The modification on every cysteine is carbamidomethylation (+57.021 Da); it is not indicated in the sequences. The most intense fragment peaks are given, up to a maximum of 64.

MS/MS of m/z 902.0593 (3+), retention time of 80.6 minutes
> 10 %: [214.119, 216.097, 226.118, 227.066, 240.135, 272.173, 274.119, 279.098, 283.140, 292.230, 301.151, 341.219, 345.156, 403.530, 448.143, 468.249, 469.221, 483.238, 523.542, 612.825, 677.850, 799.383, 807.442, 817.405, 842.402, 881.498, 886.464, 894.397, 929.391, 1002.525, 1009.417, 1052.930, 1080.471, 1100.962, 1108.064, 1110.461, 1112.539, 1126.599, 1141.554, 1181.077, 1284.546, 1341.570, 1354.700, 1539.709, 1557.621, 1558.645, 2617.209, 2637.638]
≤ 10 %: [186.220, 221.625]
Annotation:
| m/z | ion |
|---|---|
| 468.249 | y4 |
| 894.397 | y8 |
| 1009.417 | y9 |
| 1080.471 | y10 |
| 1284.546 | y12 |
| 1341.570 | y13 |
| 1557.621 | y15 |
| 929.391 | y18^2+ |
| 1052.930 | y20^2+ |
| 214.119 | b2 |
| 301.151 | b3 |
| 1100.962 | y21-NH3^2+ |
| 283.140 | b3-H2O |
| 469.221 | b4-H2O |
| 1110.461 | b21-NH3^2+ |
| 274.119 | internal SW |
| 345.156 | internal ASW |
ID: [+43.0058]-VASWLSCNSVSEGGFADSDSHSSFK
Assignment confidence: very likely, 90%
Competing matches: nothing close
Monoisotopic mass: 2703.1507 Da; Precursor error: +2.0 ppm; Matched intensity: 49%; Bonds covered: 11 of 24; Source protein: Histone-lysine N-methyltransferase SETDB1 (SETDB1, Q15047); Location: 981-1005; Species: Homo sapiens; Neutral mass: 2703.156 Da; Order not fixed by the main ion series: V1-A2, W4-L5, S6-C7, N8-V10, S11-E12, G14-F15, S18-H21, S22-K25

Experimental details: Biological source: Homo sapiens. Sample conditions: strain: U2OS; treatment: untreated; time: 0 h; extract: His10-SUMO-2 conjugate purification (denaturing). The proteins had been digested by trypsin. These are HCD spectra.